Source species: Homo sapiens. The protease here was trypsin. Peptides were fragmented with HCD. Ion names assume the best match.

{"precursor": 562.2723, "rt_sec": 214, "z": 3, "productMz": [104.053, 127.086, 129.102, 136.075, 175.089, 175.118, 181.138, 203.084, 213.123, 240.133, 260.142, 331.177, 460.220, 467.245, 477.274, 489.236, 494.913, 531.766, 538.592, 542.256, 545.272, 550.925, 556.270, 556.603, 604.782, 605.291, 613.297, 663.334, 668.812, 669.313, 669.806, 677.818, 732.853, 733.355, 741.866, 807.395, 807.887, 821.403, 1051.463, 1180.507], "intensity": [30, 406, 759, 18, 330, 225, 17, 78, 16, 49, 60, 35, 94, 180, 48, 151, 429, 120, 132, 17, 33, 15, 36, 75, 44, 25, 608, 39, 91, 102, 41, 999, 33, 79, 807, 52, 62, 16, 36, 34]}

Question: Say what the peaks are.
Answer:
- y1 +R, 175.12
- y4 +SSK, 477.27
- y6 +GE, 663.33
- y9 2+ +GGR, 467.25
- y10 2+ +E, 531.77
- y11 2+ +Y, 613.30
- y12 2+ +E, 677.82
- y13 2+ +K, 741.87
- y13 3+, 494.91
- y14 3+ +M, 538.59
- b2 +AM, 203.08
- b3 +K, 331.18
- b4 +E, 460.22
- y12-H2O 2+, 668.81
- y13-H2O 2+, 732.85
- y13-NH3 2+, 733.36
- a2, 175.09
- prec-H2O 3+, 556.27
- prec-NH3 3+, 556.60
- internal-MK, 260.14
- immonium M, 104.05
- immonium Y, 136.08
- y12-H2O 2+ isotope, 669.31

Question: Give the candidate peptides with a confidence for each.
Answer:
  AMKEYEGGRGESSKR, 0.99